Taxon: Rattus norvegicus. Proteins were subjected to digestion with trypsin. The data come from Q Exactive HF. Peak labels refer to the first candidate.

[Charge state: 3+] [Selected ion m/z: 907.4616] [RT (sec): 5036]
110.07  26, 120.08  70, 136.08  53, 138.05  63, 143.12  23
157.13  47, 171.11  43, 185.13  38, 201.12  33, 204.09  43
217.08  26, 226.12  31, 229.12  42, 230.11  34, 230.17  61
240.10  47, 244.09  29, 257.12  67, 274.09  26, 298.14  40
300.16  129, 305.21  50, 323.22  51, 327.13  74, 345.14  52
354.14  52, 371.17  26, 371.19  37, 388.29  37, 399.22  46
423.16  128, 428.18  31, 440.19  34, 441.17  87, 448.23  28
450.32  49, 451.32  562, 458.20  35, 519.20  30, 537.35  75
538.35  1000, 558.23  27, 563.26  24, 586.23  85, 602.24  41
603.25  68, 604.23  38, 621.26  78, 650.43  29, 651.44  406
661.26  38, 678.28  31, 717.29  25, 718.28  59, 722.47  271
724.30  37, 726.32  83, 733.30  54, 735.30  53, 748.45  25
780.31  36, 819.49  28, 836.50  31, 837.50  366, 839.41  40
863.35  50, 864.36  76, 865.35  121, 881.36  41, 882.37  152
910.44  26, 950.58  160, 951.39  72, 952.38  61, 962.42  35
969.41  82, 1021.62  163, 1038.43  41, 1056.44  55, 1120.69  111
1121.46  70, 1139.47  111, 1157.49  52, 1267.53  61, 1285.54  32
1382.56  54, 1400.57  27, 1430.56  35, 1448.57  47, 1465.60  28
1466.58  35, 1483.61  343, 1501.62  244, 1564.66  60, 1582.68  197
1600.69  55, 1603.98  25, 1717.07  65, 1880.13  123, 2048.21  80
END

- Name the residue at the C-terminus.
  K (lysine).

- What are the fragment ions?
  y1 +K(tmtpro) 451.32; y2 +S 538.35; y3 +L 651.44; y4 +A 722.47; y5 +D 837.50; y6 +L 950.58; y7 +A 1021.62; y8 +V 1120.69; b2 +QQ 257.12; b3 +N 371.17; b4 +S 458.20; b5 +Y 621.26; b6 +G 678.28; b7 +G 735.30; b8 +F 882.37; b9 +S 969.41; b10 +S 1056.44; b11 +T 1157.49; b12 +Q 1285.54; b13 +D 1400.57; b14 +T 1501.62; b15 +V 1600.69; y5-H2O 819.49; b2-NH3 240.10; b3-NH3 354.14; b4-H2O 440.19; b4-NH3 441.17; b5-H2O 603.25; b5-NH3 604.23; b6-NH3 661.26; b7-H2O 717.29; b7-NH3 718.28; b8-H2O 864.36; b8-NH3 865.35; b9-H2O 951.39; b9-NH3 952.38; b10-H2O 1038.43; b11-H2O 1139.47; b12-H2O 1267.53; b13-H2O 1382.56; b14-H2O 1483.61; b15-H2O 1582.68; int(VA-CO) 143.12; int(AL-CO) 157.13; int(VA) 171.11; int(AL) 185.13; int(TV) 201.12; int(DT) 217.08; int(LD) 229.12; int(TQ) 230.11; int(QD) 244.09; int(ALD) 300.16; int(TQD-H2O) 327.13; int(TQD) 345.14; int(ALDA) 371.19; int(VALD) 399.22; imm(F) 120.08; imm(Y) 136.08; whole tag 305.21

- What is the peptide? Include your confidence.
  1) QQNSYGGFSSTQDTVVALDALSK(tmtpro) | 0.99

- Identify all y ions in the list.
  y1, y2, y3, y4, y5, y6, y7 and y8.